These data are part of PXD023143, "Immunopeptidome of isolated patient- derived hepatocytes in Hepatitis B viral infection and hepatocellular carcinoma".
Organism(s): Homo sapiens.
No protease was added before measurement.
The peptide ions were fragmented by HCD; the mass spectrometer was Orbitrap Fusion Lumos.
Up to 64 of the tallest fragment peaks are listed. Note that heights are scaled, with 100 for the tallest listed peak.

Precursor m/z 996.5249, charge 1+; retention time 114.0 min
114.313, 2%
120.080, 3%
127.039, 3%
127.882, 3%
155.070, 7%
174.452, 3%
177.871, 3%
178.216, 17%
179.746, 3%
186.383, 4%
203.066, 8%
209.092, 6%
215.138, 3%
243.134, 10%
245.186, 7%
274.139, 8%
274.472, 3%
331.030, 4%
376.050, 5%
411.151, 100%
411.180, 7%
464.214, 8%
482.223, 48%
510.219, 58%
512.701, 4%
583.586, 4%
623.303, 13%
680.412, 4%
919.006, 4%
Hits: {"[-17.0265]-QPSDVLELL": "99%"}
Chemical formula: C45H73N9O16; Monoisotopic mass: 995.5175 Da; Mass error: +0.1 ppm; Backbone bonds with an ion: 5 of 8; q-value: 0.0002; Source protein: Osteoclast-associated immunoglobulin-like receptor (OSCAR, Q8IYS5); Location: 114-122; Observed mass: 995.518 Da
Peak annotations:
m/z 245.186: y2
m/z 209.092: b2
m/z 411.151: b4
m/z 510.219: b5
m/z 623.303: b6
m/z 482.223: a5
m/z 203.066: int SD
m/z 215.138: int LE-CO
m/z 243.134: int LE